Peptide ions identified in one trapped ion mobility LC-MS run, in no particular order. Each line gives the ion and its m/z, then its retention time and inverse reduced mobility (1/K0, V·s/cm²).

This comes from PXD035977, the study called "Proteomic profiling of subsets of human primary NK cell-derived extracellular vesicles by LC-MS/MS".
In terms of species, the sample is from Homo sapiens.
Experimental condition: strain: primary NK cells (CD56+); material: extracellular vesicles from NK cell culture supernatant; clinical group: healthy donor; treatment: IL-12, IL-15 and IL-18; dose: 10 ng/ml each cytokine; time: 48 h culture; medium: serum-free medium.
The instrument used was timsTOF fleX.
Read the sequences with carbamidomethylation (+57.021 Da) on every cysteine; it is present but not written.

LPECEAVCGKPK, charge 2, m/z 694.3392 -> 1/K0 1.021, RT 9.7 min
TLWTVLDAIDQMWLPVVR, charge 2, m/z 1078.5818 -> 1/K0 1.247, RT 65.5 min
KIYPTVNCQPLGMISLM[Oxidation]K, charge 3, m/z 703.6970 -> 1/K0 0.910, RT 32.2 min
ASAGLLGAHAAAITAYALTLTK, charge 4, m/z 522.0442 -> 1/K0 0.859, RT 44.7 min
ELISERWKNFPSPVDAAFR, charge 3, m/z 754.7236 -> 1/K0 0.940, RT 35.7 min
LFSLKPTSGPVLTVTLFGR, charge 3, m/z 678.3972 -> 1/K0 1.023, RT 47.3 min
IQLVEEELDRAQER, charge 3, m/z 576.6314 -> 1/K0 0.855, RT 23.9 min
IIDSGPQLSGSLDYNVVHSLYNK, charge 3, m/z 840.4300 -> 1/K0 1.050, RT 37.3 min
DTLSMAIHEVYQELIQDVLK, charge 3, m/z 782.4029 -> 1/K0 1.009, RT 65.3 min
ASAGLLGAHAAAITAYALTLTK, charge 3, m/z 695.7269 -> 1/K0 1.007, RT 44.6 min
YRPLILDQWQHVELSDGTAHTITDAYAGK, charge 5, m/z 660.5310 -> 1/K0 0.929, RT 36.2 min
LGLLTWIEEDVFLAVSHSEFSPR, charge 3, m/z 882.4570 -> 1/K0 1.136, RT 65.3 min
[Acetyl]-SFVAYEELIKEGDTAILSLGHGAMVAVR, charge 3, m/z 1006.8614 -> 1/K0 1.241, RT 62.7 min
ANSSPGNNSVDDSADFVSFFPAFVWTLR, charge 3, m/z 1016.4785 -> 1/K0 1.218, RT 63.7 min
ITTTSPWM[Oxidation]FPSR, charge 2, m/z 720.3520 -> 1/K0 0.982, RT 28.4 min
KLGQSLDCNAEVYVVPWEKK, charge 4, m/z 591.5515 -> 1/K0 0.859, RT 28.1 min
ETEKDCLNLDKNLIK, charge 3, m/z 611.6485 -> 1/K0 0.905, RT 19.2 min
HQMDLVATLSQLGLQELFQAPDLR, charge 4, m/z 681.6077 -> 1/K0 0.941, RT 62.4 min
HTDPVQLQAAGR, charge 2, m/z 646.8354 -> 1/K0 0.941, RT 10.5 min
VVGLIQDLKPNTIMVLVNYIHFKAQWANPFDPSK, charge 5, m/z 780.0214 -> 1/K0 1.008, RT 59.4 min
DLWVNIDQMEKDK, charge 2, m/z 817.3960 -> 1/K0 1.117, RT 33.3 min
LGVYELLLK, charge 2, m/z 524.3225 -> 1/K0 0.864, RT 40.3 min
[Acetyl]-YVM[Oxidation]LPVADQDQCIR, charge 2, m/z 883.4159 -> 1/K0 1.089, RT 36.5 min
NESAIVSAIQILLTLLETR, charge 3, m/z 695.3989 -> 1/K0 0.956, RT 65.7 min
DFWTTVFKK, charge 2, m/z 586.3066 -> 1/K0 0.878, RT 34.6 min
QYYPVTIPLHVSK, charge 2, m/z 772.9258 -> 1/K0 1.107, RT 28.1 min
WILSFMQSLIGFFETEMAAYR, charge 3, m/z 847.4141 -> 1/K0 1.099, RT 65.8 min
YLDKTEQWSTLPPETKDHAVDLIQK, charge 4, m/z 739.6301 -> 1/K0 1.020, RT 27.3 min
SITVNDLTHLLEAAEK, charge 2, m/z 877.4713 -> 1/K0 1.159, RT 47.3 min
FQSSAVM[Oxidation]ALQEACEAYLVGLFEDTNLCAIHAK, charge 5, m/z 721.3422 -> 1/K0 0.950, RT 59.7 min
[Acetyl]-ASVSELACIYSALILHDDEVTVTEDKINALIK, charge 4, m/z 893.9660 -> 1/K0 1.123, RT 63.4 min
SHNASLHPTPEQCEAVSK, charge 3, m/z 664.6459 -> 1/K0 0.865, RT 8.6 min
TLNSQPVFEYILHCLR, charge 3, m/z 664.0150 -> 1/K0 0.943, RT 50.2 min
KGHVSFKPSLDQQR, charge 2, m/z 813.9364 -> 1/K0 1.057, RT 8.7 min
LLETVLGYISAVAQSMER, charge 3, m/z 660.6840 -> 1/K0 0.968, RT 65.1 min
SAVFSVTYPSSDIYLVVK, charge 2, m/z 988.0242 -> 1/K0 1.253, RT 46.9 min
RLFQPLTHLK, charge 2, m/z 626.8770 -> 1/K0 0.984, RT 15.9 min
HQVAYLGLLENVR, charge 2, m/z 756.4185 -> 1/K0 1.070, RT 31.4 min